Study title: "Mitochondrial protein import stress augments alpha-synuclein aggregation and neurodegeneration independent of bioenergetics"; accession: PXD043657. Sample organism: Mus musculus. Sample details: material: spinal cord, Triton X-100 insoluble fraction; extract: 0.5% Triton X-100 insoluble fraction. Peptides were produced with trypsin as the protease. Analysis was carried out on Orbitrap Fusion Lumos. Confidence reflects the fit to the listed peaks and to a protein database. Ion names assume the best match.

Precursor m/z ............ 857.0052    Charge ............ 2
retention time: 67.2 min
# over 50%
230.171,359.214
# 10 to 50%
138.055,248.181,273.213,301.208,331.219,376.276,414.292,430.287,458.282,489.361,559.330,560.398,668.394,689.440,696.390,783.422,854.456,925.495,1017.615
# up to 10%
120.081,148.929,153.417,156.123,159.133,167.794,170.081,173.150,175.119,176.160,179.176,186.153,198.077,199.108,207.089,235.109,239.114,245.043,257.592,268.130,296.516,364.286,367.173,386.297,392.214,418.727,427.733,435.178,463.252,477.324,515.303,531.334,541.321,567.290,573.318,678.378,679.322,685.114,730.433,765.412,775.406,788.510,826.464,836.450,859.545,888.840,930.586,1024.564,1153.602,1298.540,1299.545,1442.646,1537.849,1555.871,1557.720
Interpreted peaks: 376.276 y1, 489.361 y2, 560.398 y3, 689.440 y4, 788.510 y5, 859.545 y6, 930.586 y7, 1017.615 y8, 359.214 b1, 458.282 b2, 559.330 b3, 696.390 b4, 783.422 b5, 854.456 b6, 427.733 b6++, 925.495 b7, 463.252 b7++, 1024.564 b8, 1153.602 b9, 541.321 b3-H2O, 678.378 b4-H2O, 765.412 b5-H2O, 836.450 b6-H2O, 418.727 b6-H2O++, 331.219 a1, 430.287 a2, 531.334 a3, 668.394 a4, 826.464 a6, 239.114 internal TH, 367.173 internal HSAA, 230.171 whole tag
Putative peptide: (tmt)-EVTHSAAVEALK(tmt) - 99%
Calculated mass: 1711.9874 Da
Intensity explained: 64%
Cleavages seen: 11 of 11
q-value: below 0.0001